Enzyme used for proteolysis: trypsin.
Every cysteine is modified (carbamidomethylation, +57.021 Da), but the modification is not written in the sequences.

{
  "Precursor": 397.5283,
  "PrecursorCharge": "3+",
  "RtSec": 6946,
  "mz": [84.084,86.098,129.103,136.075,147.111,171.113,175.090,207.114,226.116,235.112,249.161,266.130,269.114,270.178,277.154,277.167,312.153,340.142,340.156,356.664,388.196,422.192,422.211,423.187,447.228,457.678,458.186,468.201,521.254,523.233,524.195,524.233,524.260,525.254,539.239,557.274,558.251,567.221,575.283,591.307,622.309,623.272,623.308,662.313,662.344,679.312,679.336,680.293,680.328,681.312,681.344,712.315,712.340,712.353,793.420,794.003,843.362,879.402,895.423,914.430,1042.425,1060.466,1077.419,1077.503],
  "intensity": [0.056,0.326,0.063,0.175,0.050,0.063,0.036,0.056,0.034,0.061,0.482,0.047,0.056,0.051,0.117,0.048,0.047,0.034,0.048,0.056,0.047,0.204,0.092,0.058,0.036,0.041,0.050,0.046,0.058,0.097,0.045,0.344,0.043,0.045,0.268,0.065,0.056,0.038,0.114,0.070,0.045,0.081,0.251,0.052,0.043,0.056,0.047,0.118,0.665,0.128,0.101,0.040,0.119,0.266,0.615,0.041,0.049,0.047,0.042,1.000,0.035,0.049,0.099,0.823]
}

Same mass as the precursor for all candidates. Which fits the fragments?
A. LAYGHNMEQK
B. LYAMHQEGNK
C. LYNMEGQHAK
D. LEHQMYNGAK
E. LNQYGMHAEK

LYAMHQEGNK, choice B. Compare the matched b and y ions: 5 for A, 11 for B, 5 for C, 3 for D and 3 for E.

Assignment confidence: 99%
Peak annotations:
- y1, 147.111
- y4, 447.228
- y5, 575.283
- y6, 712.340
- y6++, 356.664
- y7, 843.362
- y7++, 422.192
- y8, 914.430
- y9, 1077.503
- y9++, 539.239
- b2, 277.154
- y1-H2O, 129.103
- y5-H2O, 557.274
- y5-NH3, 558.251
- y9-NH3, 1060.466
- a2, 249.161
- int(YA-CO), 207.114
- int(YA), 235.112
- int(AMH), 340.142
- int(AMHQ), 468.201
- immonium K-NH3, 84.084
- immonium L/I, 86.098
- immonium Y, 136.075